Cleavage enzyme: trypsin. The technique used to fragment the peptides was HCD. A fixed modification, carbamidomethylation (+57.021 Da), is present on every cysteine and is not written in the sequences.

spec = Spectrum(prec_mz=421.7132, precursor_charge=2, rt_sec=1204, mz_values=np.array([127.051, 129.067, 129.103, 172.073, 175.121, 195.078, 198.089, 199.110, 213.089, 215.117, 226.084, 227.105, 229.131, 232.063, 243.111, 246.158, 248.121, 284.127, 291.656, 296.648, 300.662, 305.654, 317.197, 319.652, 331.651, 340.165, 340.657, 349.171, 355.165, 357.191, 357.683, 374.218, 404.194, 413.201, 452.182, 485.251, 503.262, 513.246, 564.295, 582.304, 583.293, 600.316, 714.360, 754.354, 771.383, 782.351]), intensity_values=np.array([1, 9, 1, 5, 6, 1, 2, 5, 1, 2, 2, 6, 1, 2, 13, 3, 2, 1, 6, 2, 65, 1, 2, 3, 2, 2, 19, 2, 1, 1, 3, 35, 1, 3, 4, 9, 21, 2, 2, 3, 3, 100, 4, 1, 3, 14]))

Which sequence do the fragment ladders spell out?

The precursor's neutral mass is 841.412 Da, given m/z 421.7132 and charge 2+.

Take water plus a proton (19.018) as the start and read the y series from the C-terminus:
y1 175.121: +156.103 = R
y2 246.158: +71.037 = A
y3 317.197: +71.039 = A
y4 374.218: +57.021 = G
y5 503.262: +129.044 = E
y6 600.316: +97.054 = P
y7 714.360: +114.044 = N
y8 771.383: +57.023 = G
Remaining mass between the last y ion and MH+: 71.04 = A

We read the b series from the N-terminus, starting from a proton (1.007):
b? 129.067: +128.060 = maybe Q, or A + G; order not shown
b? 243.111: +114.044 = N
b? 340.165: +97.054 = P

Match: AGNPEGAAR, calculated mass 841.404 Da.

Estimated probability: 99%
Matched peaks: 129.07 b2, 172.07 int(GN), 175.12 y1, 199.11 int(PE-CO), 215.12 a3, 226.08 b3-NH3, 227.11 int(PE), 229.13 y2-NH3, 243.11 b3, 246.16 y2, 284.13 int(PEG), 291.66 y6-H2O²⁺, 300.66 y6²⁺, 317.20 y3, 340.17 b4, 349.17 y7-NH3²⁺, 355.17 int(PEGA), 357.19 y4-NH3, 357.68 y7²⁺, 374.22 y4, 413.20 p-NH3²⁺, 452.18 b5-NH3, 485.25 y5-H2O, 503.26 y5, 582.30 y6-H2O, 583.29 y6-NH3, 600.32 y6, 714.36 y7, 754.35 y8-NH3, 771.38 y8